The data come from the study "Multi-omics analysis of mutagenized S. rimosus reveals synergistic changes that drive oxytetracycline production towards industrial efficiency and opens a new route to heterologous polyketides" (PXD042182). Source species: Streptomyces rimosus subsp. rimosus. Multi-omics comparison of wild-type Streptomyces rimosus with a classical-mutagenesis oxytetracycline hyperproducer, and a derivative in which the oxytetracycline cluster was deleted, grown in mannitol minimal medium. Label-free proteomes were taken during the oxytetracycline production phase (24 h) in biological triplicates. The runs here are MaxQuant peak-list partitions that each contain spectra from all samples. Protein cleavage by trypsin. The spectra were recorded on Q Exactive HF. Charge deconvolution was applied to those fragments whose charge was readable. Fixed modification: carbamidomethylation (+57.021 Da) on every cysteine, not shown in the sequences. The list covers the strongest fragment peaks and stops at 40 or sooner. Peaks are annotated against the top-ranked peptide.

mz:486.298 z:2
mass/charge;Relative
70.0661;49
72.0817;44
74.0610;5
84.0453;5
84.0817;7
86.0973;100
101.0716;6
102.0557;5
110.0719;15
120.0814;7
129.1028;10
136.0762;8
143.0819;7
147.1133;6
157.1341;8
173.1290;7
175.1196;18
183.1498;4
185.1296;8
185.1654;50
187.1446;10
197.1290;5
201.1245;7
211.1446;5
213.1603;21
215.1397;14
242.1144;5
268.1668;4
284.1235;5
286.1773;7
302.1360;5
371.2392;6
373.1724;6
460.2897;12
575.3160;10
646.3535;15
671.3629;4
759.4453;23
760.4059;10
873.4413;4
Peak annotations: {"y1 +R": 175.12, "y4 +ALT": 460.29, "y5 +D": 575.32, "y6 +A": 646.35, "y7 +L": 759.45, "b2 +LV": 213.16, "y3-H2O": 371.24, "a2": 185.17, "internal LA-CO": 157.13, "internal LA": 185.13, "internal LT-CO": 187.14, "internal LT-H2O": 197.13, "internal LT": 215.14, "internal ALT-H2O": 268.17, "internal ALT": 286.18, "imm(V)": 72.08, "imm(T)": 74.06, "imm(L/I)": 86.10}
Candidate peptides:
1. LVLADALTR (confidence 0.99)
Modifications: none
Elemental formula: C43H78N12O13
Theoretical neutral mass: 970.5811 Da
Matched intensity: 66%
Bonds covered: 5 of 8
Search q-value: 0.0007
Protein match: Probable cytosol aminopeptidase (pepA, A0ABY3Z7W7)
Stretches of unproven order: L1-V2, A6-T8